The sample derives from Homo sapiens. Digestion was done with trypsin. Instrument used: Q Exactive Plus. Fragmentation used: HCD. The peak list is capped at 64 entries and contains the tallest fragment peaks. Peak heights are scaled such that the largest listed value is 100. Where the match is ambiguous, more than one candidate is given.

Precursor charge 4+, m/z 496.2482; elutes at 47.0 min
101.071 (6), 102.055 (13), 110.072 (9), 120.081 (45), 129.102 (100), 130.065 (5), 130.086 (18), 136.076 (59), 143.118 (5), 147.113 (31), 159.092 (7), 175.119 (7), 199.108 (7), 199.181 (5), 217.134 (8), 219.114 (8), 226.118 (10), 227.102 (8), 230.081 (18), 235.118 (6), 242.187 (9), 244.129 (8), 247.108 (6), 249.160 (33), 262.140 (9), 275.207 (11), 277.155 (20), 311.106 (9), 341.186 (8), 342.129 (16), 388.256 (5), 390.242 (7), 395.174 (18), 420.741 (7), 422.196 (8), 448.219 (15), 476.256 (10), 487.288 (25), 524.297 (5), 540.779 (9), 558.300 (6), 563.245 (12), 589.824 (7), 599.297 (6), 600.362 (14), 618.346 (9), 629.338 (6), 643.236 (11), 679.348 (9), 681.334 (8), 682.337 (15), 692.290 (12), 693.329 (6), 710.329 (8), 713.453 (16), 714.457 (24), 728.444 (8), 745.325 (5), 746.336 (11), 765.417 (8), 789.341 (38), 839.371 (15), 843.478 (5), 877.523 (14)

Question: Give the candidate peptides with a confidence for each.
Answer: IKPHLM[+15.9949]SQELPEDWDK
Confidence: very strong
Lower-ranked matches: none

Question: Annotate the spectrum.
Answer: 101.07 imm Q, 102.06 imm E, 110.07 imm H, 129.10 y1-H2O+, 130.09 y1-NH3+, 147.11 y1+, 159.09 imm W, 242.19 b2+, 244.13 y2-H2O+, 262.14 y2+, 342.13 int. PED, 395.17 y6++, 448.22 y3+, 476.26 b8++, 540.78 b9++, 563.25 y4+, 643.24 int. PEDWD, 692.29 y5+, 710.33 int. PHLM[+15.9949]SQ, 745.33 y12-NH3++, 789.34 y6+

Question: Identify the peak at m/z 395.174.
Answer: m/z: 395.174 | Ion: y6++ | Description: the last 6 residues (PEDWDK), charge 2+